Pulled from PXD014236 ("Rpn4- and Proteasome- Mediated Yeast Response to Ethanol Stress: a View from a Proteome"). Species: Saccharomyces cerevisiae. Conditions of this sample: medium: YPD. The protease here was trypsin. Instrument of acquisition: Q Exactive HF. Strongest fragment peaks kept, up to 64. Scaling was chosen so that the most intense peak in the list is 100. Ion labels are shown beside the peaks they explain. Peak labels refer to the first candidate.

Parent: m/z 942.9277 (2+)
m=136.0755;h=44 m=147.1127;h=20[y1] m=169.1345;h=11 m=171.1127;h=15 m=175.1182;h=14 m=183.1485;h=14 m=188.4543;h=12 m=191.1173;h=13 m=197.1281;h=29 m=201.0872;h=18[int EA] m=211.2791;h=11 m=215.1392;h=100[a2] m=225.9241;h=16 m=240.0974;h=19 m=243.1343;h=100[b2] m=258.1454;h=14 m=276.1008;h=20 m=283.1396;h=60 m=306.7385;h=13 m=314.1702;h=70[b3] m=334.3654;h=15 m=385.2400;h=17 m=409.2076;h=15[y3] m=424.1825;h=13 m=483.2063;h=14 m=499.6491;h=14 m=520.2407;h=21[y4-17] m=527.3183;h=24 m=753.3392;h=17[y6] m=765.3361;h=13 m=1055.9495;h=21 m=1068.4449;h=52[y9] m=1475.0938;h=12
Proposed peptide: IEAFNEIAEDSEQFDK
Confidence: 0.90
Chemical formula: C82H121N19O32; Calculated monoisotopic mass: 1883.8425 Da; Precursor mass error: -0.9 ppm; Intensity explained: 48%; Backbone bonds with an ion: 6 of 15; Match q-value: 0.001; Species: Saccharomyces cerevisiae; Measured neutral mass: 1883.841 Da; Stretches of unproven order: I1-E2, F4-I7, A8-D10, S11-Q13, F14-D15